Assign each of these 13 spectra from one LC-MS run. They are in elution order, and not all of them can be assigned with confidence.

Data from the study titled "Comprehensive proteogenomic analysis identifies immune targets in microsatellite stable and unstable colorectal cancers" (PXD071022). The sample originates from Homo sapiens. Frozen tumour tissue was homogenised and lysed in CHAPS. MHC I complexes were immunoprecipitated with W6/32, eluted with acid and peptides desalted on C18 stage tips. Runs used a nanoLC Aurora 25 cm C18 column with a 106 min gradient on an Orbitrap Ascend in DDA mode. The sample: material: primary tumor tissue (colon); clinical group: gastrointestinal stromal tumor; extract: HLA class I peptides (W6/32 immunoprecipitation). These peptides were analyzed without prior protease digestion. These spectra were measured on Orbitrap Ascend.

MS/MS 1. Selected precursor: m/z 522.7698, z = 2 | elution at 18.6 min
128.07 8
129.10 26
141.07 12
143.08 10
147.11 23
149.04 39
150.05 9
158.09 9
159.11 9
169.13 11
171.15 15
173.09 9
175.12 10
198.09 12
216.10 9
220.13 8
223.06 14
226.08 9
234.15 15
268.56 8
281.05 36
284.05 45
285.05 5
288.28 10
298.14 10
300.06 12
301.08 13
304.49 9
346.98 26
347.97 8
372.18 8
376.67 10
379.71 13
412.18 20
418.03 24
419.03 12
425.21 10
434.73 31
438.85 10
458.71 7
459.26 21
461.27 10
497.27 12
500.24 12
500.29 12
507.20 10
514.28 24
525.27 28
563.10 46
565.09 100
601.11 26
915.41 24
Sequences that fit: no reliable match

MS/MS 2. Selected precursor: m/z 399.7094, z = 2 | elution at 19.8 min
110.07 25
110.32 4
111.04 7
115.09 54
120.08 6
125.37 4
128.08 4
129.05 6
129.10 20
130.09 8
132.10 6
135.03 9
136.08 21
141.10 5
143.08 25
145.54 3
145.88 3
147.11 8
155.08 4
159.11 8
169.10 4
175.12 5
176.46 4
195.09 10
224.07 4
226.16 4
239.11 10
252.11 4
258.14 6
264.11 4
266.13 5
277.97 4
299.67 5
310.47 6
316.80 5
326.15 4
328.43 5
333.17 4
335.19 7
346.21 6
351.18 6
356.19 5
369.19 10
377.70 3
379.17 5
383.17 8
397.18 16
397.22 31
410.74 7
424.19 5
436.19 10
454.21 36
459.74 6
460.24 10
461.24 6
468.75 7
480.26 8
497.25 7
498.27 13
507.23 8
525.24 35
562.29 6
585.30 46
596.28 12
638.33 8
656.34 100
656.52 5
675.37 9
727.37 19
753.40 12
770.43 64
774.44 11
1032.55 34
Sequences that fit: {"AAASTHGAL": "almost certain, 99%"}
Molecular formula: C33H55N11O12
Annotation:
y1 132.10
y4 397.22
y5 498.27
y6 585.30
y7 656.34
y8 727.37
b2 143.08
b7 596.28
y5-H2O 480.26
y7-H2O 638.33
a2 115.09
internal HGA 266.13
internal STH 326.15
internal STHG 383.17
internal ASTH 397.18
immonium H 110.07

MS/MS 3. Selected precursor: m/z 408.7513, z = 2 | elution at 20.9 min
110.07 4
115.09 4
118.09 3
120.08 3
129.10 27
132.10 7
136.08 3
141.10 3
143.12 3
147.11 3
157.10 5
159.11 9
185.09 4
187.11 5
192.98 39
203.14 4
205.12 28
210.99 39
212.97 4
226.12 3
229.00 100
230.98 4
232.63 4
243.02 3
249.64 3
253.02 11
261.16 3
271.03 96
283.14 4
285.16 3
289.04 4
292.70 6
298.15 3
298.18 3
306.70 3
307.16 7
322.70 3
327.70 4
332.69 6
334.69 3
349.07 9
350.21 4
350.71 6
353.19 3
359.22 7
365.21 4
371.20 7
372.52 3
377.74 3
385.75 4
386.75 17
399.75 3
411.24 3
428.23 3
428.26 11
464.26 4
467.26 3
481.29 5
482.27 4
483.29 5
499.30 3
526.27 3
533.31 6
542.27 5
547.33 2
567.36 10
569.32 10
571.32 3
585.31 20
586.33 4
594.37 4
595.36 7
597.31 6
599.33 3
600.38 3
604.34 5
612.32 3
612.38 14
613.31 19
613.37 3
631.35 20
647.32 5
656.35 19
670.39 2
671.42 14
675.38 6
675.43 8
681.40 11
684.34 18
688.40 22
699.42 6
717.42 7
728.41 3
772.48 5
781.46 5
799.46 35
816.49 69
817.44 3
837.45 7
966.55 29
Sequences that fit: {"KGNKALSV": "more likely than not, 80%"}
Annotation:
y1 118.09
y2 205.12
y7 688.40
b4 428.26
b5 499.30
b6 612.38
b6 2+ 306.70
b7 699.42
b7 2+ 350.21
y2-H2O 187.11
y6-H2O 613.37
y7-H2O 670.39
b3-NH3 283.14
b4-NH3 411.24
b5-H2O 481.29
b5-NH3 482.27
b6-H2O 594.37
b6-NH3 595.36
b6-NH3 2+ 298.18
b7-H2O 681.40
a7 671.42
precursor-H2O 2+ 399.75
precursor 816.49

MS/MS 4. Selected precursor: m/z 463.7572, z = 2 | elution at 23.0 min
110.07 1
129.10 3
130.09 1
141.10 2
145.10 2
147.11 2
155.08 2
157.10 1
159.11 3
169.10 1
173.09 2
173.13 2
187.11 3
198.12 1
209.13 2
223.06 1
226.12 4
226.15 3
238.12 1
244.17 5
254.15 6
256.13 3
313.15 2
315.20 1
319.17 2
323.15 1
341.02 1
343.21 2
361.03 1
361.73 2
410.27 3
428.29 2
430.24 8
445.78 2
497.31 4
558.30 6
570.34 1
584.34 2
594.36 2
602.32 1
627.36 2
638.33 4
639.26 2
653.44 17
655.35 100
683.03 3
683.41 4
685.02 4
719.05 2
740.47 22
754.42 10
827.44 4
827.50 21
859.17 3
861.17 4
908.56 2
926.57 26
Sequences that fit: {"ATVPQSPAR": "almost certain, 98%"}
Molecular formula: C39H67N13O13
Protein match: SNF-related serine/threonine-protein kinase (SNRK, Q9NRH2)
Annotation:
y3 343.21
y4 430.24
y5 558.30
y6 655.35
y7 754.42
b2 173.09
y6-NH3 638.33
y6-H2O 2+ 319.17
b2-H2O 155.08
b3-H2O 254.15
a2 145.10
a3 244.17
internal PA-CO 141.10
internal PA 169.10
internal PQ-CO 198.12
internal PQ 226.12
internal SPA-H2O 238.12
internal SPA 256.13
internal PQS 313.15
Probably co-isolated: VSSPKLAPK/2 at m/z 463.79, with y1 147.11, b2 187.11, y3 315.20, y4 428.29, y6 653.44, b7 683.41, y7 740.47, y8 827.50

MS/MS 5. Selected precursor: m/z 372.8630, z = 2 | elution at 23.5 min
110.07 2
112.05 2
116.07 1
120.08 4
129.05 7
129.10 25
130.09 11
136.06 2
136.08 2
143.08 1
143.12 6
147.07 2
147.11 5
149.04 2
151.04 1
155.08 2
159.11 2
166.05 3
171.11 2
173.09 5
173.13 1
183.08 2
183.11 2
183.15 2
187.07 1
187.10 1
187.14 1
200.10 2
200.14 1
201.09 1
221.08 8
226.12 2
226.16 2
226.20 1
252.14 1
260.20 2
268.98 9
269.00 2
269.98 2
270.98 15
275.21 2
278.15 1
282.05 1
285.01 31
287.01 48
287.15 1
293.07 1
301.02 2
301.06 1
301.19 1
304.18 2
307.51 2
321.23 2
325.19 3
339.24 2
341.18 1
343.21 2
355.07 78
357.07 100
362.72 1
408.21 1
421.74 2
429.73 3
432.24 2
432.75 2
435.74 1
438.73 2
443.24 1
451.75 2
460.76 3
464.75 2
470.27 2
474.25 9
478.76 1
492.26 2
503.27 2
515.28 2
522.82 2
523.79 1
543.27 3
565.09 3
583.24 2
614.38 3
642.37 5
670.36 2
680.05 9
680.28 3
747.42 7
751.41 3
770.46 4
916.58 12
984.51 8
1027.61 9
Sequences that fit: no peptide assigned

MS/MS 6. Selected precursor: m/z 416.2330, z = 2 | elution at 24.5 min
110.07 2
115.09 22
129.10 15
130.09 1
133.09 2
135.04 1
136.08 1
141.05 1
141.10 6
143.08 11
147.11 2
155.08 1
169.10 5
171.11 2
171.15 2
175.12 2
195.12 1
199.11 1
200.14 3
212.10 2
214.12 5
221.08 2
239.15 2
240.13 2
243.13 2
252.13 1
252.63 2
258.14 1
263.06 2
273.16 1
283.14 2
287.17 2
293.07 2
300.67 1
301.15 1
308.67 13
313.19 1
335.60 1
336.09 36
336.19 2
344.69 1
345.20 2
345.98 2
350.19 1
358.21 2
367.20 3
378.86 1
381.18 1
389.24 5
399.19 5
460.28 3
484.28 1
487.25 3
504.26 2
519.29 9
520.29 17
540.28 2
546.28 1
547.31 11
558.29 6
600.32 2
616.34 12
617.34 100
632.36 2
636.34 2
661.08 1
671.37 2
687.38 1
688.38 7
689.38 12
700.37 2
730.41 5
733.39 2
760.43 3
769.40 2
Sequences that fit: {"AAAASAKEL": "almost certain, 98%"}
Molecular formula: C35H62N10O13
Protein match: Frizzled-8 (FZD8, Q9H461)
Annotation:
y3 389.24
y4 460.28
y5 547.31
y7 689.38
y7 2+ 345.20
y8 760.43
b2 143.08
b3 214.12
b8 700.37
y2-H2O 243.13
y6-H2O 2+ 300.67
y7-H2O 671.37
y7-H2O 2+ 336.19
a2 115.09
internal SAK 287.17
internal AAAS 301.15
internal ASAK 358.21

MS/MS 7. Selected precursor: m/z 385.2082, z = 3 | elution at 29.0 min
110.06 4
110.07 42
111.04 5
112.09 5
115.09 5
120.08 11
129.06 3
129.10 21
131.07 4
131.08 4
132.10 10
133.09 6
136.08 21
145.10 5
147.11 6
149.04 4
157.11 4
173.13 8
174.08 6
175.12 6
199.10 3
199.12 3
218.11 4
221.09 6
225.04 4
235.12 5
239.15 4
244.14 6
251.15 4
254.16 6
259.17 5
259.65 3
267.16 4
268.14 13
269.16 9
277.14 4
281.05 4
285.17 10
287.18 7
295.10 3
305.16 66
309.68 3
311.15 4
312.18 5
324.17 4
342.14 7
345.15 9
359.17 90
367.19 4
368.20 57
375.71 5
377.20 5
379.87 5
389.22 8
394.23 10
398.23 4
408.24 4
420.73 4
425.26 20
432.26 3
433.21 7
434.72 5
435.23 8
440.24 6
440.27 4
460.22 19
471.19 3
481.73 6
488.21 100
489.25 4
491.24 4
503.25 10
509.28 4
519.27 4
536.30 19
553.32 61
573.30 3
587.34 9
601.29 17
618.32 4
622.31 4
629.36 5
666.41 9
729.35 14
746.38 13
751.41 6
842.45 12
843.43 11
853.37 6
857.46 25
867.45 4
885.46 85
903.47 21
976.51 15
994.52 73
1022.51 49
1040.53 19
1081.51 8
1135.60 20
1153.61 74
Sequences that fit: {"RSDELQRHL": "almost certain, 99%"}
Molecular formula: C47H80N18O16
Annotation:
y1 132.10
y2 269.16
y3 425.26
y4 553.32
y5 666.41
y6 2+ 398.23
b2 244.14
b3 359.17
b4 488.21
b5 601.29
b6 729.35
b7 885.46
b8 1022.51
y2-H2O 251.15
y3-NH3 408.24
y4-NH3 536.30
y6-H2O 2+ 389.22
b3-NH3 342.14
b4-NH3 471.19
b7-H2O 867.45
b7-NH3 2+ 434.72
b8-NH3 2+ 503.25
a4 460.22
a5 573.30
a7 857.46
a8 994.52
precursor 1153.61
internal QR 285.17
immonium H 110.07
immonium R-NH3 112.09

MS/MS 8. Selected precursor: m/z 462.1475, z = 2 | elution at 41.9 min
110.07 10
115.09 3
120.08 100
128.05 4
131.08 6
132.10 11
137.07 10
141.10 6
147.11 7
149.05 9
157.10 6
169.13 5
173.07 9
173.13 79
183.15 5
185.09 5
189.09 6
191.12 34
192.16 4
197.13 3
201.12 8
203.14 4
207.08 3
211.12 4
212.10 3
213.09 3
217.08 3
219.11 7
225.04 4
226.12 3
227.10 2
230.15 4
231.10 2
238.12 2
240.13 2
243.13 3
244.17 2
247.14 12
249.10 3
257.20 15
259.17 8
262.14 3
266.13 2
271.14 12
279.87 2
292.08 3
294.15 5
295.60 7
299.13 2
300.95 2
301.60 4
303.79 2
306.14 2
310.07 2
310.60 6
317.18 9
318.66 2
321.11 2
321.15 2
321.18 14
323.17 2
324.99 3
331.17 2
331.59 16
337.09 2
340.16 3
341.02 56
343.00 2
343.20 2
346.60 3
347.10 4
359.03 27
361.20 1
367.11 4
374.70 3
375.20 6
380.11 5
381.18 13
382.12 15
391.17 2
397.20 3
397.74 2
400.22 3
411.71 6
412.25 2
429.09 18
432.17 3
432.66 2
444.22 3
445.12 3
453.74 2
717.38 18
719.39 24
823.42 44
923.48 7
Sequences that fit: no reliable match

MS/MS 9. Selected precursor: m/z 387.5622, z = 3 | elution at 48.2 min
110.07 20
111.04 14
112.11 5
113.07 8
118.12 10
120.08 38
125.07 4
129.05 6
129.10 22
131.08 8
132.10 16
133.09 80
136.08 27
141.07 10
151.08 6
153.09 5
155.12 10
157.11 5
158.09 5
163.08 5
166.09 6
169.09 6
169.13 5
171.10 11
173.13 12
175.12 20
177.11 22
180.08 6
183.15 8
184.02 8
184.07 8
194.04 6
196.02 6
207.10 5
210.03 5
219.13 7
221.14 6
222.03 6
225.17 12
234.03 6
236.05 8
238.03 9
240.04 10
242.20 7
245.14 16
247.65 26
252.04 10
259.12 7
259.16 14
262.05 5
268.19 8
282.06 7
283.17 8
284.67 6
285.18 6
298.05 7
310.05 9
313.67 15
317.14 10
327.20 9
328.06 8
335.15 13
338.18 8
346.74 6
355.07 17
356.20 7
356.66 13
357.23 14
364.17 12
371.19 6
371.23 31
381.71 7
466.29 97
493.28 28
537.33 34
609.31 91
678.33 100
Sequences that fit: none found

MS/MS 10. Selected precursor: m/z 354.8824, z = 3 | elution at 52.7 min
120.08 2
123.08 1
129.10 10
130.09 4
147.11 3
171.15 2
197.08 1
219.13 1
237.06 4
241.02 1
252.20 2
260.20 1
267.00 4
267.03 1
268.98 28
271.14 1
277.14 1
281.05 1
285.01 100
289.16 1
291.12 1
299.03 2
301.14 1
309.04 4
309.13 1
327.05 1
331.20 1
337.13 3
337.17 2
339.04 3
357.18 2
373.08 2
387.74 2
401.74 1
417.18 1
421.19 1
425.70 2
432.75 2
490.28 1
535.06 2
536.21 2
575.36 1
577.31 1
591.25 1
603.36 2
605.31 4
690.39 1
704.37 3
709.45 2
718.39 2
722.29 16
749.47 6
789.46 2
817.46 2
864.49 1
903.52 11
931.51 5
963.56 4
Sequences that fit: {"VVDSRFVLK": "highly likely, 90%"}
Molecular formula: C49H83N13O13
Protein match: Atrial natriuretic peptide receptor 2 (NPR2, P20594)
Annotation:
y1 147.11
y2 260.20
y6 749.47
y7 864.49
y7 2+ 432.75
y8 963.56
b6 704.37
y1-H2O 129.10
y1-NH3 130.09
a2 171.15
immonium F 120.08

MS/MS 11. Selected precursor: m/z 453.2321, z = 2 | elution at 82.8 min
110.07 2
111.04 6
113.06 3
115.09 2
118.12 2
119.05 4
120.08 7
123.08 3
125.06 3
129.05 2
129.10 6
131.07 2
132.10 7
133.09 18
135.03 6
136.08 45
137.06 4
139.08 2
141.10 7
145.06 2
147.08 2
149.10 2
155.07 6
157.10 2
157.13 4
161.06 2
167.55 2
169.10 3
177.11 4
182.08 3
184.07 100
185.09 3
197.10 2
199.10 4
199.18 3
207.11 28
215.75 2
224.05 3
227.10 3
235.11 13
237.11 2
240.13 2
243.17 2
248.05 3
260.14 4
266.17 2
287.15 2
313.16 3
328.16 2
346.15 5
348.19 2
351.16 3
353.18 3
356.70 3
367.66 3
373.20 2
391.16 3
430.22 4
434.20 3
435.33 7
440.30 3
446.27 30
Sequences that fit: none found

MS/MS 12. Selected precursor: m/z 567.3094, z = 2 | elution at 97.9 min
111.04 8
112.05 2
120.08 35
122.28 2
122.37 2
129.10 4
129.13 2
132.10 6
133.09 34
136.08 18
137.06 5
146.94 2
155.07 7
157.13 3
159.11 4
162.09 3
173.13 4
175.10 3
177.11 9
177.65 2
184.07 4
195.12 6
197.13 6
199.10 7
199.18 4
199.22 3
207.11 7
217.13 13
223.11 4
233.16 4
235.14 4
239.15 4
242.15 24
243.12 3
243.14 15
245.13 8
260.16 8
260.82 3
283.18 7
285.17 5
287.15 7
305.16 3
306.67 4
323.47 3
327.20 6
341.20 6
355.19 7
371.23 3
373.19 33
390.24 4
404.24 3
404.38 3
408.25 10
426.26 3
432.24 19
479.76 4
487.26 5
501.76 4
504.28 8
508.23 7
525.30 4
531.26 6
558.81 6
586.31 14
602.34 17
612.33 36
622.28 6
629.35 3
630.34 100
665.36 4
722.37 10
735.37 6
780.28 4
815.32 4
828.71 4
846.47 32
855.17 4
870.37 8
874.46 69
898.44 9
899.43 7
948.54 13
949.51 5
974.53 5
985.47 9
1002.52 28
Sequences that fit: {"RQFPTPFQL": "highly likely, 85%"}
Molecular formula: C54H80N14O13
Annotation:
y1 132.10
y2 260.16
y4 504.28
b2 285.17
b3 432.24
b5 630.34
b7 874.46
b8 1002.52
b8 2+ 501.76
y2-H2O 242.15
y2-NH3 243.14
y4-NH3 487.26
b5-H2O 612.33
b5-H2O 2+ 306.67
b6-H2O 2+ 355.19
a3 404.24
a5 602.34
a7 846.47
internal FP-CO 217.13
internal FP 245.13
internal QFP 373.19
immonium F 120.08

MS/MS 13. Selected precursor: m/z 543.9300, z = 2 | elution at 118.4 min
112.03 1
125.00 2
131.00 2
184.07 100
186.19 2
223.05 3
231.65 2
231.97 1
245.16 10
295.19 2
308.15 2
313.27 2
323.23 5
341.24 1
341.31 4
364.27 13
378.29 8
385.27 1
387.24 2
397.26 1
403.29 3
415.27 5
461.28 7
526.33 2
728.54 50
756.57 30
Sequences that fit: no confident match